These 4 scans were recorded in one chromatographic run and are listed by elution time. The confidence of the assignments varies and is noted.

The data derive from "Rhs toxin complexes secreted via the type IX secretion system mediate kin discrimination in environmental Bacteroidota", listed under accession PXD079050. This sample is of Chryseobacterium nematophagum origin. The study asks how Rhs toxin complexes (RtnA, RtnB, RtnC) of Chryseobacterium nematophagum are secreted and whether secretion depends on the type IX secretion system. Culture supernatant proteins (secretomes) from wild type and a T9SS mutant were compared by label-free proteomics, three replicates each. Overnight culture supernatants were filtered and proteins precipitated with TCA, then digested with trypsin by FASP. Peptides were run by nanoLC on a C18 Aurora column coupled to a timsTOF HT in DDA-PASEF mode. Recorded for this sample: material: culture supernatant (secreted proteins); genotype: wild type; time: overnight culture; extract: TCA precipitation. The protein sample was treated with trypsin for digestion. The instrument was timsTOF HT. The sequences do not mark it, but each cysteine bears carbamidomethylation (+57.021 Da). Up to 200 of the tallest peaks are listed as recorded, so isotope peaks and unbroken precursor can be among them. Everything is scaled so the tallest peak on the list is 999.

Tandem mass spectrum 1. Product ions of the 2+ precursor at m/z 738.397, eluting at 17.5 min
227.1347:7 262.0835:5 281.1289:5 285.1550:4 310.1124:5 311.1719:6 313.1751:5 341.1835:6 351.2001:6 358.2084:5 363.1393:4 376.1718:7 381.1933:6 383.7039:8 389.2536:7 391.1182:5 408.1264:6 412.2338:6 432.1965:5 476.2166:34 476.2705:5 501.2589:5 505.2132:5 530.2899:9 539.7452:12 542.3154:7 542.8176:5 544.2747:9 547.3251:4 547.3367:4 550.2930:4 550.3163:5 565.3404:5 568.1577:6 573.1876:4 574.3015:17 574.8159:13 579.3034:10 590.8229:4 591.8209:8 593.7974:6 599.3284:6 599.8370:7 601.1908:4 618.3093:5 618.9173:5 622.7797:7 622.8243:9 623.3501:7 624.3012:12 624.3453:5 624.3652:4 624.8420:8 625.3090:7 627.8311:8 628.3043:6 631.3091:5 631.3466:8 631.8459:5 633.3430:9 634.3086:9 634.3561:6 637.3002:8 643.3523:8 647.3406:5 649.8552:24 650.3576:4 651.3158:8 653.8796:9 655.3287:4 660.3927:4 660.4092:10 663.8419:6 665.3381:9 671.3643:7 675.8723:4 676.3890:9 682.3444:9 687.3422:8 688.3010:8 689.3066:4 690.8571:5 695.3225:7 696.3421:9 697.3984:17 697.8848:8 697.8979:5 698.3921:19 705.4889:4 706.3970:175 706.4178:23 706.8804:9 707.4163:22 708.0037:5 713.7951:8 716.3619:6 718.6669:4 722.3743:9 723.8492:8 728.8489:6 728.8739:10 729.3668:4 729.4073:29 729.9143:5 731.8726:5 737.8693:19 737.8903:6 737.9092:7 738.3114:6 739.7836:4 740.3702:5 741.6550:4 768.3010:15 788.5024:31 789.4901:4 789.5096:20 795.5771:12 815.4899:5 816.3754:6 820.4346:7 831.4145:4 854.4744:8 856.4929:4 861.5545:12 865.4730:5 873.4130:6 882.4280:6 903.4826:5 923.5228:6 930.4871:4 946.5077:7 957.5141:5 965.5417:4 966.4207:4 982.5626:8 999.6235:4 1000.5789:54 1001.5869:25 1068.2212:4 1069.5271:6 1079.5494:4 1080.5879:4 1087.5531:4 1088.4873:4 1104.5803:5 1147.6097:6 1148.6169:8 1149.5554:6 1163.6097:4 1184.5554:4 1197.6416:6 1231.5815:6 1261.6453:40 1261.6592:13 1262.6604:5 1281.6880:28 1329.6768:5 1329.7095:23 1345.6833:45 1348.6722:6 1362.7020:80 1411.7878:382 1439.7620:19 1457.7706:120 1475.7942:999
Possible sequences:
- ITNM(+15.99)PN(+0.98)KLGTNKK: fairly high, 85%
Assigned peaks:
| m/z | ion |
|---|---|
| 389.2536 | y3+ +NKK |
| 547.3251 | y5+ +GT |
| 660.4092 | y6+ +L |
| 788.5024 | y7+ +K |
| 1000.5789 | y9+ +PN(+0.98) |
| 1147.6097 | y10+ +M(+15.99) |
| 574.3015 | y10++ |
| 1261.6592 | y11+ +N |
| 1362.7020 | y12+ +T |
| 476.2166 | b4+ |
| 688.3010 | b6+ +PN(+0.98) |
| 1087.5531 | b10+ |
| 544.2747 | b10++ |
| 1329.7095 | b12+ +NK |
| 665.3381 | b12++ |
| 530.2899 | y5-NH3+ |
| 982.5626 | y9-H2O+ |
| 542.3154 | y10-CH4SO++ |
| 622.8243 | y11-NH3++ |
| 1345.6833 | y12-NH3+ |
| 311.1719 | b3-H2O+ |
| 624.3012 | b6-CH4SO+ |
| 865.4730 | b8-CH4SO+ |
| 1069.5271 | b10-H2O+ |
| 1184.5554 | b11-NH3+ |
| 706.3970 | prec-CH4SO++ |
| 729.4073 | prec-H2O++ |
| 1475.7942 | prec+ |
| 542.8176 | y10-CH4SO++ isotope |
| 689.3066 | b6+ isotope |
| 729.9143 | prec-H2O++ isotope |
| 789.5096 | y7+ isotope |
| 1001.5869 | y9+ isotope |
| 1148.6169 | y10+ isotope |
| 1262.6604 | y11+ isotope |

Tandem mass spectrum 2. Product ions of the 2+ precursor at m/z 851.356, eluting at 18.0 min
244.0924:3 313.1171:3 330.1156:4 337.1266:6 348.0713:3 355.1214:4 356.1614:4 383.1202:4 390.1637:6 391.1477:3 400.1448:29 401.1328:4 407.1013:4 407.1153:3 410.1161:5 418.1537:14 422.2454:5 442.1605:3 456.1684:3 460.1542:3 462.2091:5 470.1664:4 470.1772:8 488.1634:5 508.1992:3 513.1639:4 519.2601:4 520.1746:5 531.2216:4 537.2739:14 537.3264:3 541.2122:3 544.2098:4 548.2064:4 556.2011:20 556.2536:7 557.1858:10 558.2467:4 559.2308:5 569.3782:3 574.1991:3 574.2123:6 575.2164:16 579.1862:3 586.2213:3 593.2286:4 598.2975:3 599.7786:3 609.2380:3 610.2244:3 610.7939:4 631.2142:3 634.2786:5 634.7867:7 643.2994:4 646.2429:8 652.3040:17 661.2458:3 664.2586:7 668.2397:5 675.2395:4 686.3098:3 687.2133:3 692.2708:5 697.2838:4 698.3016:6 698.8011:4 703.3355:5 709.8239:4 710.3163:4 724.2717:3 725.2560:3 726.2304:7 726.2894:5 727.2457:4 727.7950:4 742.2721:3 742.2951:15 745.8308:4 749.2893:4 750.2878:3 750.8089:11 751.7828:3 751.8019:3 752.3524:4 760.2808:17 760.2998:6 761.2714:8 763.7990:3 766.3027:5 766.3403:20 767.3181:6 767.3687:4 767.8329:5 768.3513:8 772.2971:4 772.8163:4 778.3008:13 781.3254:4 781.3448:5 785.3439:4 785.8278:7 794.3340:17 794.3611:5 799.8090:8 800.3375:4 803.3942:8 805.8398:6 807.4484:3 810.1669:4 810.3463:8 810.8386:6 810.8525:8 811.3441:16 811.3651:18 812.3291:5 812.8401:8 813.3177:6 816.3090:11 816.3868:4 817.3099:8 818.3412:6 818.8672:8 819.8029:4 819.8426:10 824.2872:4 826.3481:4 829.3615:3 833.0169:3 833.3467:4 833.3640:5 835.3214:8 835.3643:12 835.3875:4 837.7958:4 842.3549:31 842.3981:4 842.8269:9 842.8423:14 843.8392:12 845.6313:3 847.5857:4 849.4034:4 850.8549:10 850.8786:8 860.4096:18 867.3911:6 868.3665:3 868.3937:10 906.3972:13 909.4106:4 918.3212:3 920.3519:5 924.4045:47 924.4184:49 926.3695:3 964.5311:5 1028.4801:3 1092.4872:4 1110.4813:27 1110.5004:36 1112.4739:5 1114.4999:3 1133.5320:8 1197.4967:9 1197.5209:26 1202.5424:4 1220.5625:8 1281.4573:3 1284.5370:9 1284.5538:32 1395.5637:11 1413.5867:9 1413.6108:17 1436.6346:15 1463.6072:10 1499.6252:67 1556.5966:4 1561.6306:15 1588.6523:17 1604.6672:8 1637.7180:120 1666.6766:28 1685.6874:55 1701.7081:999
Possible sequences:
- NSSQ(+0.98)SSWGTNDDM(+15.99)KK: high, 98%
Assigned peaks:
| m/z | ion |
|---|---|
| 422.2454 | y3+ +M(+15.99)KK |
| 537.2739 | y4+ +D |
| 652.3040 | y5+ +D |
| 766.3403 | y6+ +N |
| 867.3911 | y7+ +T |
| 924.4045 | y8+ +G |
| 1110.4813 | y9+ +W |
| 1197.5209 | y10+ +S |
| 1284.5538 | y11+ +S |
| 1413.6108 | y12+ +Q(+0.98) |
| 750.8089 | y13++ +S |
| 794.3340 | y14++ +S |
| 418.1537 | b4+ |
| 778.3008 | b7+ +SSW |
| 835.3214 | b8+ +G |
| 519.2601 | y4-H2O+ |
| 634.2786 | y5-H2O+ |
| 803.3942 | y7-CH4SO+ |
| 860.4096 | y8-CH4SO+ |
| 906.3972 | y8-H2O+ |
| 1092.4872 | y9-H2O+ |
| 1220.5625 | y11-CH4SO+ |
| 1395.5637 | y12-H2O+ |
| 698.3016 | y12-H2O++ |
| 1436.6346 | y13-CH4SO+ |
| 742.2951 | y13-NH3++ |
| 785.3439 | y14-H2O++ |
| 785.8278 | y14-NH3++ |
| 400.1448 | b4-H2O+ |
| 401.1328 | b4-NH3+ |
| 488.1634 | b5-NH3+ |
| 574.2123 | b6-H2O+ |
| 760.2808 | b7-H2O+ |
| 761.2714 | b7-NH3+ |
| 390.1637 | a4+ |
| 842.3549 | prec-H2O++ |
| 842.8423 | prec-NH3++ |
| 1701.7081 | prec+ |
| 698.8011 | y12-H2O++ isotope |

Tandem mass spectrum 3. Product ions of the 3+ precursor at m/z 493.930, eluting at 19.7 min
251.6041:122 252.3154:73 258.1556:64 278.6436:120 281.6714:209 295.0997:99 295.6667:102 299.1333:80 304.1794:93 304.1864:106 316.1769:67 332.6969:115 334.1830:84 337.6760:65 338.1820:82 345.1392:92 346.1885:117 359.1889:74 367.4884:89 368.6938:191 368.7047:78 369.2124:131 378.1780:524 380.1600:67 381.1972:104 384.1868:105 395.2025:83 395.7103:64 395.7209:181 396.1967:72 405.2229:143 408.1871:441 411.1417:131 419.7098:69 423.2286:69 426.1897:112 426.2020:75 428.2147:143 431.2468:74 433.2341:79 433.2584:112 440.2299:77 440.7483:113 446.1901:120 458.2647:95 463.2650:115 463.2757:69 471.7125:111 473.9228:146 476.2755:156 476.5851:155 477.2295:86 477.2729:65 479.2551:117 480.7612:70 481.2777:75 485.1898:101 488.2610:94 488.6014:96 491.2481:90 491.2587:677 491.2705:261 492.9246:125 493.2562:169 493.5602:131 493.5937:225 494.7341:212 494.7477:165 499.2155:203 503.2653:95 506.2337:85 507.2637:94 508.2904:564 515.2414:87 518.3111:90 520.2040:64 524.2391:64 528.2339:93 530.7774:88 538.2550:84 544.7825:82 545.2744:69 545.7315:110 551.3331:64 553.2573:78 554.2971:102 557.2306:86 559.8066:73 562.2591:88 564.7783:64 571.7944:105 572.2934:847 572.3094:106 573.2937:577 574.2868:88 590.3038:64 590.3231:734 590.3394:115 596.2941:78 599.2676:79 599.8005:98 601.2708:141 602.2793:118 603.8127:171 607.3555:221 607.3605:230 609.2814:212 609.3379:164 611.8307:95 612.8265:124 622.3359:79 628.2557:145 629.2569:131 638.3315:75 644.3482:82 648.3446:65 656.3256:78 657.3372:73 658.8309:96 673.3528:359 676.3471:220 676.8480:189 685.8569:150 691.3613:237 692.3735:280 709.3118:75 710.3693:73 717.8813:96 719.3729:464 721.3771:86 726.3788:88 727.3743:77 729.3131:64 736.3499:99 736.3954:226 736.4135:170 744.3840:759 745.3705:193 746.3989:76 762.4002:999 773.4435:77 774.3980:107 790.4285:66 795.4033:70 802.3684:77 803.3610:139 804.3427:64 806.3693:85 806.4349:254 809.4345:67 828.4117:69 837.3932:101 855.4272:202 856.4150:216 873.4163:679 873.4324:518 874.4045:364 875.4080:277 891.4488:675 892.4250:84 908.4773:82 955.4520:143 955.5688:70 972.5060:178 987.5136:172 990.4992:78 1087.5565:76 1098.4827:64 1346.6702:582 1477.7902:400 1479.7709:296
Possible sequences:
- KEHLVEAT(-18.01)NTEVK: medium, 75%
- KEHLVE(-18.01)ATNTEVK: very low, 5%
The site of the modification is ambiguous.
Assigned peaks (first sequence):
| m/z | ion |
|---|---|
| 476.2755 | y4+ |
| 590.3231 | y5+ +N |
| 295.6667 | y5++ |
| 673.3528 | y6+ +T(-18.01) |
| 744.3840 | y7+ +A |
| 873.4324 | y8+ +E |
| 972.5060 | y9+ +V |
| 611.8307 | y11++ +HL |
| 676.3471 | y12++ +E |
| 395.2025 | b3+ +KEH |
| 508.2904 | b4+ +L |
| 607.3555 | b5+ +V |
| 304.1794 | b5++ |
| 736.3954 | b6+ +E |
| 368.7047 | b6++ |
| 458.2647 | y4-H2O+ |
| 572.3094 | y5-H2O+ |
| 656.3256 | y6-NH3+ |
| 726.3788 | y7-H2O+ |
| 855.4272 | y8-H2O+ |
| 856.4150 | y8-NH3+ |
| 428.2147 | y8-H2O++ |
| 378.1780 | b3-NH3+ |
| 491.2587 | b4-NH3+ |
| 719.3729 | b6-NH3+ |
| 395.7103 | b7-NH3++ |
| 1087.5565 | b10-H2O+ |
| 544.7825 | b10-NH3++ |
| 609.2814 | b11-NH3++ |
| 658.8309 | b12-NH3++ |
| 488.2610 | prec-NH3+++ |
| 299.1333 | int(T(-18.01)NT) |
| 345.1392 | int(NTE) |
| 676.8480 | y12++ isotope |

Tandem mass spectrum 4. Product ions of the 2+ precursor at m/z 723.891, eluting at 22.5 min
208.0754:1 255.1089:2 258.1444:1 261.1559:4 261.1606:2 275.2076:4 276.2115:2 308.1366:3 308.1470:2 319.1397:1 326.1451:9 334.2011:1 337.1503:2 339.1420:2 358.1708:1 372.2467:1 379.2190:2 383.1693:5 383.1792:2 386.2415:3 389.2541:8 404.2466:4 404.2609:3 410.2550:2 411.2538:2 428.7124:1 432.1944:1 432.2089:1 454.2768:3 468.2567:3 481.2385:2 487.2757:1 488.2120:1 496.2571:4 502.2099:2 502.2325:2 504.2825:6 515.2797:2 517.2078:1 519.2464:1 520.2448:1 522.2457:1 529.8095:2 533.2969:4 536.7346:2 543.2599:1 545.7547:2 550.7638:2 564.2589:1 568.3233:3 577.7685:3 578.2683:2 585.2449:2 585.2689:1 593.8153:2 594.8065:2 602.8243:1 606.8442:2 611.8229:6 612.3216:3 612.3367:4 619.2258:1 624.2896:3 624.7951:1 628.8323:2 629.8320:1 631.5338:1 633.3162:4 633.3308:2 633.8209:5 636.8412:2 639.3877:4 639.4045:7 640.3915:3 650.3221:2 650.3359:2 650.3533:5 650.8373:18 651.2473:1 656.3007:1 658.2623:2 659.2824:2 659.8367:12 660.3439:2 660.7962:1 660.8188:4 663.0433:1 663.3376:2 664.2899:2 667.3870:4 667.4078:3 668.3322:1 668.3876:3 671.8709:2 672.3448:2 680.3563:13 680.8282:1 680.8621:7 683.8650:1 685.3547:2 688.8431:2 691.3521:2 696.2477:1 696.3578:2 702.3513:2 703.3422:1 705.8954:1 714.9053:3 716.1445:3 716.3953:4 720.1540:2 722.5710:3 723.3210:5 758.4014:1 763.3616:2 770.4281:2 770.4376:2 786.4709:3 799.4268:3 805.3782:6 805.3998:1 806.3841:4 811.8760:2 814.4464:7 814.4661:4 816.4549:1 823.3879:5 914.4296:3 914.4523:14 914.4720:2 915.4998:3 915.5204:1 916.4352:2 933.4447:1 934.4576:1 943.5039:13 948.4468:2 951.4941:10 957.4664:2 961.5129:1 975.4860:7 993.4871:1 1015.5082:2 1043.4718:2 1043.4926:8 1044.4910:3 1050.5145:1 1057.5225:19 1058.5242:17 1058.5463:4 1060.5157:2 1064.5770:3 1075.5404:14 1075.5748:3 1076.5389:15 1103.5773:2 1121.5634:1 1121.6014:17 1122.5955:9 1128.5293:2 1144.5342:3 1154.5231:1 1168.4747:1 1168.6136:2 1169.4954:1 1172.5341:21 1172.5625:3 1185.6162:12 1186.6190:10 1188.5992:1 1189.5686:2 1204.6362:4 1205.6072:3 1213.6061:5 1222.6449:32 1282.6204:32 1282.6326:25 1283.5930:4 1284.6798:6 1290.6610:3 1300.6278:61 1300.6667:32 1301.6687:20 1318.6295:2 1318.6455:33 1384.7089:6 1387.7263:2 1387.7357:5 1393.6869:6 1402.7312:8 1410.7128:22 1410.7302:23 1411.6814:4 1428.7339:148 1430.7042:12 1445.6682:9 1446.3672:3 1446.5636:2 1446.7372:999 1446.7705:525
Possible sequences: unknown